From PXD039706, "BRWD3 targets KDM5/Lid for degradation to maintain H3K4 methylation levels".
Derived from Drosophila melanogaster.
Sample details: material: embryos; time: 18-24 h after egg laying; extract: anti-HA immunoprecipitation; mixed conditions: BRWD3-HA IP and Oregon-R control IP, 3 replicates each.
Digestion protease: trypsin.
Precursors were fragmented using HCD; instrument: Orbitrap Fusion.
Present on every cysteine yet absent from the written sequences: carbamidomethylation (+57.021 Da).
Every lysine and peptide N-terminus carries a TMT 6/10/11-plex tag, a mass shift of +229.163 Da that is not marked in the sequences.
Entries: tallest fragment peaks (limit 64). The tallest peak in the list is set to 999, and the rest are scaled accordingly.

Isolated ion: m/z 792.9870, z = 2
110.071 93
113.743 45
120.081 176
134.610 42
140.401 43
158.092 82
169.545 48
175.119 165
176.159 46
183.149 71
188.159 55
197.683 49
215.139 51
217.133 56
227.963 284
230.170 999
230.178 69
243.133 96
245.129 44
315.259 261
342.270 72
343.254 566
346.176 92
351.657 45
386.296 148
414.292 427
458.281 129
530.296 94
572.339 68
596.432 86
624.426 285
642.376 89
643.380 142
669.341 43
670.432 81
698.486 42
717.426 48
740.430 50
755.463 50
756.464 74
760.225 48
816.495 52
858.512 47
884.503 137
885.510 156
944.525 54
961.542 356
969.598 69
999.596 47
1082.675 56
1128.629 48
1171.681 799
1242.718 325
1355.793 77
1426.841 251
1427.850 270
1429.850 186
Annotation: 175.119 (y1), 717.426 (y7), 961.542 (y9), 1171.681 (y11), 1242.718 (y12), 343.254 (b1), 414.292 (b2), 624.426 (b4), 969.598 (b7), 1082.675 (b8), 158.092 (y1-NH3), 944.525 (y9-NH3), 315.259 (a1), 386.296 (a2), 596.432 (a4), 215.139 (int TL), 217.133 (int PF-CO), 245.129 (int PF), 346.176 (int PFT), 530.296 (int PFTLA), 643.380 (int PFTLAL), 120.081 (Imm-F), 230.170 (intact tag)
Best match: LAPLPFTLALSGR
ID confidence: very strong
Formula: C72[13C]4H126N17[15N]O18; Monoisotopic mass: 1583.9602 Da; Precursor mass error: -0.5 ppm; Cleavages seen: 7 of 12; Protein: Mitochondrial import receptor subunit TOM40 homolog 1 (Tom40, Q9U4L6); Protein positions: 315-327; Protein's organism: Drosophila melanogaster; Order taken from the database: P3-L4, P5-F6, A9-G12